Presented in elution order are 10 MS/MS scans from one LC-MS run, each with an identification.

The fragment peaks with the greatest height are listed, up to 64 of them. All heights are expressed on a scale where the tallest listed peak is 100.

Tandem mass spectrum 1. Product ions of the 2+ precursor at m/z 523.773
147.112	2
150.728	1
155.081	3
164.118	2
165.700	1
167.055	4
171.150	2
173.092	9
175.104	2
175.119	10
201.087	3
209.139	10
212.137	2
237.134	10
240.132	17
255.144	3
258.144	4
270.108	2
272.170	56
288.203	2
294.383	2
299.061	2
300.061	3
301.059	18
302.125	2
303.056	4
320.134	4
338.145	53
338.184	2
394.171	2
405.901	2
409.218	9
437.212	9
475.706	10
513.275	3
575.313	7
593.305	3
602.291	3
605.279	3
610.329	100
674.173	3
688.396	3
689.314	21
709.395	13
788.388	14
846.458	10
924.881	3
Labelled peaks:
175.119	y1 +R
272.170	y2 +P
513.275	y5 +SGP
610.329	y6 +P
709.395	y7 +V
846.458	y8 +H
201.087	b2 +AE
338.145	b3 +H
437.212	b4 +V
255.144	y2-NH3
409.218	y4-NH3
593.305	y6-NH3
320.134	b3-H2O
173.092	a2
155.081	int GP
209.139	int HV-CO
237.134	int HV
Match: AEHVPSGPPR
P(correct): 0.99

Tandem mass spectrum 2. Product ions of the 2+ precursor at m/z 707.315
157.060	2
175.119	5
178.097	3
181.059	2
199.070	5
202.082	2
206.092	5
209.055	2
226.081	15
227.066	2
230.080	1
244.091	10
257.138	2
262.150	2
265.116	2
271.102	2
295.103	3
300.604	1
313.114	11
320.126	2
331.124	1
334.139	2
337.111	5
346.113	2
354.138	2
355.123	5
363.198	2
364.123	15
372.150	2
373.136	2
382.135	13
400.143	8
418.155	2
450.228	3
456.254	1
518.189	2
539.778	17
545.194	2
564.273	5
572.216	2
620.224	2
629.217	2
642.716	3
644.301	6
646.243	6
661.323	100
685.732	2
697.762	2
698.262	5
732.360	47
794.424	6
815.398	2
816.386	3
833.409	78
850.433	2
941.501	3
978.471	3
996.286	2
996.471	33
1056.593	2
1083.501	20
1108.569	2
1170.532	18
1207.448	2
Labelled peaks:
175.119	y1 +R
262.150	y2 +S
363.198	y3 +T
450.228	y4 +S
564.273	y5 +N
661.323	y6 +P
732.360	y7 +A
833.409	y8 +T
996.471	y9 +Y
1083.501	y10 +S
1170.532	y11 +S
244.091	b2 +EN
331.124	b3 +S
418.155	b4 +S
644.301	y6-NH3
815.398	y8-H2O
816.386	y8-NH3
226.081	b2-H2O
227.066	b2-NH3
313.114	b3-H2O
400.143	b4-H2O
202.082	int NS
265.116	int YT
Match: ENSSYTAPNSTSR
P(correct): 0.99

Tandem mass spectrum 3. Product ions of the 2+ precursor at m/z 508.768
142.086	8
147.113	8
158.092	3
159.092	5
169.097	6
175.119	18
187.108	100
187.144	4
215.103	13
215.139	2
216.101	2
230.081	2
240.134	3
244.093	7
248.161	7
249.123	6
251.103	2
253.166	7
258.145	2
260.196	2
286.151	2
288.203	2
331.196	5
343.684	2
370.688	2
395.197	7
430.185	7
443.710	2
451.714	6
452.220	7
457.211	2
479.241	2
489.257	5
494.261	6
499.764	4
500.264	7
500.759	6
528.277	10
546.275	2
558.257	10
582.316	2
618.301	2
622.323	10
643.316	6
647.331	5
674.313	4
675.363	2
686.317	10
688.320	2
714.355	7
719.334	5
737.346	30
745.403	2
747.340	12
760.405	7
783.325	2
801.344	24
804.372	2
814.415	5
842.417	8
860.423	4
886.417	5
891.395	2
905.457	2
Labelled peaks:
175.119	y1 +R
489.257	y3 +WQ
618.301	y4 +E
747.340	y5 +E
452.220	y6++ +R
528.277	b4
714.355	b5 +W
842.417	b6 +Q
158.092	y1-NH3
286.151	y2-NH3
886.417	y6-NH3
443.710	y6-NH3++
253.166	b2-NH3
814.415	a6
499.764	parent-H2O++
159.092	immonium W
Match: LREEWQR
P(correct): 0.99

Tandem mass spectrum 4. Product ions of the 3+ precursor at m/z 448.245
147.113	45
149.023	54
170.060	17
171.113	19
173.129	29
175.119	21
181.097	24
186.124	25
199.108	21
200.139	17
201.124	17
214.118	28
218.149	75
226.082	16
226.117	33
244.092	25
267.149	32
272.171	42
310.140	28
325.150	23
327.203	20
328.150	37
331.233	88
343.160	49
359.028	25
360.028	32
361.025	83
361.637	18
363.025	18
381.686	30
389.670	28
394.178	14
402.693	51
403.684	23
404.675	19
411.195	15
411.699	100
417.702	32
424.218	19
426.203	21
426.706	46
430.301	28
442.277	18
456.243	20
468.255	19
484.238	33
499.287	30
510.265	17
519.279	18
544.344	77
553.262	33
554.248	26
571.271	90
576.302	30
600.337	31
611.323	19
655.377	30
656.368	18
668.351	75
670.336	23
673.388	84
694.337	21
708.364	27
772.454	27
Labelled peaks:
147.113	y1 +K
218.149	y2 +A
331.233	y3 +L
430.301	y4 +V
544.344	y5 +N
673.388	y6 +E
772.454	y7 +V
571.271	b5
670.336	b6 +V
200.139	y2-H2O
201.124	y2-NH3
655.377	y6-H2O
226.117	b2-H2O
424.218	b4-H2O
553.262	b5-H2O
554.248	b5-NH3
310.140	int PTE-H2O
325.150	int VEN-H2O
327.203	int KPT
328.150	int PTE
343.160	int VEN
456.243	int KPTE
Match: DKPTEVENVLAK
P(correct): 0.99

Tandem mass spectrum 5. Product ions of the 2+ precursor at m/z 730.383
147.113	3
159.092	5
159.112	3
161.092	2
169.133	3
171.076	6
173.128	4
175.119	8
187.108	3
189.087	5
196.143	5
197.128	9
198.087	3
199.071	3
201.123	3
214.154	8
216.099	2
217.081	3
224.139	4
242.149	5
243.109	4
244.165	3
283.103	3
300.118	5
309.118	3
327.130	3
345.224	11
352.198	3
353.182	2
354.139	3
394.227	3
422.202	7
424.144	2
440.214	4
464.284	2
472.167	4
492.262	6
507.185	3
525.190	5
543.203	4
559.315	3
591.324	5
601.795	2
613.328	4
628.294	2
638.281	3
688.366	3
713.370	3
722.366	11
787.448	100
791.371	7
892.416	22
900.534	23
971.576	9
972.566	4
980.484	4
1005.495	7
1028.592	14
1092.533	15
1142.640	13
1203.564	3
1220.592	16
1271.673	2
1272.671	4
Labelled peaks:
175.119	y1 +R
492.262	y4 +SVM
591.324	y5 +V
787.448	y7 +PV
394.227	y7++
900.534	y8 +L
971.576	y9 +A
1028.592	y10 +G
1142.640	y11 +N
1271.673	y12 +E
189.087	b2 +TS
171.076	b2-H2O
300.118	b3-H2O
472.167	b5-NH3
543.203	b6-NH3
161.092	a2
159.112	int VS-CO
169.133	int PV-CO
187.108	int VS
197.128	int PV
199.071	int SE-H2O
217.081	int SE
242.149	int GAL
243.109	int NGA
1272.671	y12 M+1
Match: TSENGALPVVSVMR
P(correct): 0.99

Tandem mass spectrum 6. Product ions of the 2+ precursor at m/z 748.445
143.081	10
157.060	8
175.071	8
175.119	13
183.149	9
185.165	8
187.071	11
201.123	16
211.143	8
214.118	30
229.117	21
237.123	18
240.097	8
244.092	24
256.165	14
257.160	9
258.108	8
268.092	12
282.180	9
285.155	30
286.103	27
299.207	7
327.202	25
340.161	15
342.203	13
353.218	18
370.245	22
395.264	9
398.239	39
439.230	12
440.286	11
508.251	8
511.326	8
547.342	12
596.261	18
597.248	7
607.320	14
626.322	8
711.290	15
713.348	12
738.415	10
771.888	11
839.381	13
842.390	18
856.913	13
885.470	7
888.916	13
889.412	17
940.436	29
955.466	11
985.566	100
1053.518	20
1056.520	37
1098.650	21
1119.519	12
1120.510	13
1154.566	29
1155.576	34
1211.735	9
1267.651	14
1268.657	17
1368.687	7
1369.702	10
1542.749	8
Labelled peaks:
547.342	y5
985.566	y9
1098.650	y10 +L
1211.735	y11 +L
143.081	b2 +AA
214.118	b3 +A
285.155	b4 +A
398.239	b5 +L
511.326	b6 +L
257.160	a4
370.245	a5
256.165	int AAL
327.202	int AAAL
340.161	int PNQ
395.264	int ALLP
439.230	int PNQV
Match: AAAALLPNQVSVITK
P(correct): 0.90

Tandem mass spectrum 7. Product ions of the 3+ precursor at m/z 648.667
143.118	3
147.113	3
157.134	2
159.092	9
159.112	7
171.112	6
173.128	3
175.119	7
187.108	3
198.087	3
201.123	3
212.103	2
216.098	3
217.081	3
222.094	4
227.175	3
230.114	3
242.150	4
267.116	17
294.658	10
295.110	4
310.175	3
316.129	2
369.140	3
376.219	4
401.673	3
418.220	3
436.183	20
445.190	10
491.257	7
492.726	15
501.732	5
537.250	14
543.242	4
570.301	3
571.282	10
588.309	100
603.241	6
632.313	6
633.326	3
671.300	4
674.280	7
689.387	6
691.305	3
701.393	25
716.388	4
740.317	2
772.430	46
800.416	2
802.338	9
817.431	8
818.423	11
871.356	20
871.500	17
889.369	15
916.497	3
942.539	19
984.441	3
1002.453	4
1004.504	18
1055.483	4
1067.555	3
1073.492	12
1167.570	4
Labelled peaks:
175.119	y1 +R
491.257	y4 +SQT
588.309	y5 +P
294.658	y5++
701.393	y6 +L
772.430	y7 +A
871.500	y8 +V
942.539	y9 +A
316.129	b3 +MPS
603.241	b6 +ESA
674.280	b7 +A
802.338	b8 +Q
889.369	b9 +S
1002.453	b10 +L
1073.492	b11 +A
570.301	y5-H2O
571.282	y5-NH3
871.356	b9-H2O
984.441	b10-H2O
1055.483	b11-H2O
143.118	int AV-CO
171.112	int AV
173.128	int SL-CO
198.087	int QS-H2O
201.123	int SL
212.103	int QT-H2O
216.098	int QS
217.081	int SE
230.114	int QT
242.150	int AVA
543.242	int PSESAA
Match: MPSESAAQSLAVALPSQTR
P(correct): 0.98

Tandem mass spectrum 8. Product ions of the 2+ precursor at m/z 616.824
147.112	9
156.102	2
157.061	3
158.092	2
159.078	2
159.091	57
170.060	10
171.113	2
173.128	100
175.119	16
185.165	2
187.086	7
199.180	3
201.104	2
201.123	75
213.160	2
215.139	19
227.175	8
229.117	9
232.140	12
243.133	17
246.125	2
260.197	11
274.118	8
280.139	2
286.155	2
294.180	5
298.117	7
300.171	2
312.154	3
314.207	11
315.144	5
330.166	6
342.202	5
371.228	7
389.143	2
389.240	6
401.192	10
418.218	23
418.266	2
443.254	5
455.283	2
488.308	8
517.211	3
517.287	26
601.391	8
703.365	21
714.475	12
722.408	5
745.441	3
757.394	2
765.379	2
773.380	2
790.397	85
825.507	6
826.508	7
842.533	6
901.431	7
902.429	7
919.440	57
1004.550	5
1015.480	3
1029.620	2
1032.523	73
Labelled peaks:
175.119	y1 +R
232.140	y2 +G
418.218	y3 +W
517.287	y4 +V
703.365	y5 +W
790.397	y6 +S
919.440	y7 +E
1032.523	y8 +L
201.123	b2 +SI
314.207	b3 +L
443.254	b4 +E
158.092	y1-NH3
401.192	y3-NH3
901.431	y7-H2O
173.128	a2
199.180	int IL-CO
215.139	int LE-CO
227.175	int IL
243.133	int LE
246.125	int SW-CO
274.118	int SW
286.155	int WV
312.154	int LES-H2O
330.166	int LES
159.091	immonium W
902.429	y7-H2O M+1
Match: SILESWVWGR
P(correct): 0.99
Probable second peptide in the scan: SDWQLIVELK [z=2] - y1 147.112, y2 260.197, b3 389.143, y3 389.240, y4 488.308, y5 601.391, y6 714.475, y7 842.533

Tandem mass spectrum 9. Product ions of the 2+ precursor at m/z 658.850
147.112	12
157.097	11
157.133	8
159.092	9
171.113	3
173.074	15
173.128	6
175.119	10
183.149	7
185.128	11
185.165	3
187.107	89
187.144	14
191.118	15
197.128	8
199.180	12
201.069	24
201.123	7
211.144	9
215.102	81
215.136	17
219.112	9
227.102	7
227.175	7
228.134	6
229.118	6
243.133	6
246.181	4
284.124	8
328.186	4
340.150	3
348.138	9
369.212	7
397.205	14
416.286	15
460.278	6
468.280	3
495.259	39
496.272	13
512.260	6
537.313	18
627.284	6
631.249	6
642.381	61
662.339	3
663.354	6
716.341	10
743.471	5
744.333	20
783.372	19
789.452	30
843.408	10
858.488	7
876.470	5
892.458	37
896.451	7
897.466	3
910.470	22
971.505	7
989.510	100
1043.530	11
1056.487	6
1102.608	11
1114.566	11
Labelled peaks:
147.112	y1 +K
246.181	y2 +V
416.286	y4 +GL
642.381	y6 +PE
789.452	y7 +F
892.458	y8 +C
989.510	y9 +P
495.259	y9++
215.102	b2 +DV
328.186	b3 +L
971.505	y9-H2O
187.107	a2
171.113	int GL
173.074	int PC-CO
183.149	int LP-CO
201.069	int PC
211.144	int LP
227.102	int PE
284.124	int PEG
348.138	int PCF
397.205	int PEGL
496.272	int PEGLV
631.249	int PCFPEG
Match: DVLPCFPEGLVK
P(correct): 0.99

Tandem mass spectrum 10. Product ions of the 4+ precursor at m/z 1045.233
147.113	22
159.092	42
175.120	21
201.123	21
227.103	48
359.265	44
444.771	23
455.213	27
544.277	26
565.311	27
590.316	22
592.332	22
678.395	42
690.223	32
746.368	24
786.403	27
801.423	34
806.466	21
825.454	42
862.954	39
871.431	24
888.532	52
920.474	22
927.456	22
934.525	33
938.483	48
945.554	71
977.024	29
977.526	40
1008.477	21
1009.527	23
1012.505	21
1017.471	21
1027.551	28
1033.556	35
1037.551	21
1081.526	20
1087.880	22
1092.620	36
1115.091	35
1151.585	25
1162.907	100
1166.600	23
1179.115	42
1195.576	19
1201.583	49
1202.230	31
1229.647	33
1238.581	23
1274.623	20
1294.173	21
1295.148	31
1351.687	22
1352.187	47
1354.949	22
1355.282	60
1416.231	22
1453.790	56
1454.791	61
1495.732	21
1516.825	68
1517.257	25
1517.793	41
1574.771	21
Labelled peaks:
175.120	y1 +R
565.311	y4 +NYL
678.395	y5 +L
888.532	y7 +PI
444.771	y7++
945.554	y8 +G
1092.620	y9 +F
1453.790	y12 +PTY
862.954	y14++ +RD
920.474	y15++ +D
977.024	y16++ +I
1033.556	y17++ +L
1115.091	y18++ +Y
1179.115	y20++ +GA
1229.647	y21++ +T
1294.173	y22++ +E
1351.687	y23++ +D
1162.907	y30+++
455.213	int DPEL
977.526	y16++ M+1
1352.187	y23++ M+1
1454.791	y12 M+1
Match: LCCQEDPELDSDKDETGAYLIDRDPTYFGPILNYLR
P(correct): 0.90

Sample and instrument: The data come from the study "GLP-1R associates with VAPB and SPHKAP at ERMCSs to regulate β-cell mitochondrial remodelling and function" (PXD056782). In terms of species, the sample is from Rattus norvegicus. The study asks how the activated GLP-1 receptor in pancreatic beta cells links to mitochondrial remodelling. Anti-FLAG co-immunoprecipitates from rat INS-1 832/3 cells stably expressing SNAP/FLAG-tagged human GLP-1R were analysed by label-free LC-MS/MS to define receptor interactors under vehicle versus brief agonist stimulation. Enzyme used for proteolysis: trypsin. Spectra from Q Exactive, fragmentation method HCD.